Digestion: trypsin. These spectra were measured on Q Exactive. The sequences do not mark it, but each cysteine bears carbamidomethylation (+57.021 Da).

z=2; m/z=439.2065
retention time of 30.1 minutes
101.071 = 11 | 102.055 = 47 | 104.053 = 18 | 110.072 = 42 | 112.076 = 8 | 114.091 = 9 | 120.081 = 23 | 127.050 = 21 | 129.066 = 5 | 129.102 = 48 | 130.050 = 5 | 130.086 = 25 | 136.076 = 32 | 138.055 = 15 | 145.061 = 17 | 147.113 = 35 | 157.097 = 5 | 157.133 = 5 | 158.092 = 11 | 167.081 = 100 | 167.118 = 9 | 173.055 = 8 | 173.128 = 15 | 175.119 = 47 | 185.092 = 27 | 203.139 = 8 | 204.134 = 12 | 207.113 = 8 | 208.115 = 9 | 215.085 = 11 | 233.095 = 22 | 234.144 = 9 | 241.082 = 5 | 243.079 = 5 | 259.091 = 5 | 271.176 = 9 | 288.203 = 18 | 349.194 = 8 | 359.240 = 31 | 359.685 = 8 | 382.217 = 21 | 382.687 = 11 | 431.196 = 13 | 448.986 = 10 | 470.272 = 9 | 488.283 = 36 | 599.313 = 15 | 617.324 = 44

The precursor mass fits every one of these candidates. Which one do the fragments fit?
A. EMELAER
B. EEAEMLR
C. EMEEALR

C: EMEEALR. b and y ions matched to peaks: 3 for A, 3 for B and 5 for C.

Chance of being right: 0.99
Interpreted peaks:
102.055 → a1
104.053 → immonium M
158.092 → y1-NH3
175.119 → y1
233.095 → a2
243.079 → b2-H2O
271.176 → y2-NH3
288.203 → y2
359.240 → y3
470.272 → y4-H2O
488.283 → y4
599.313 → y5-H2O
617.324 → y5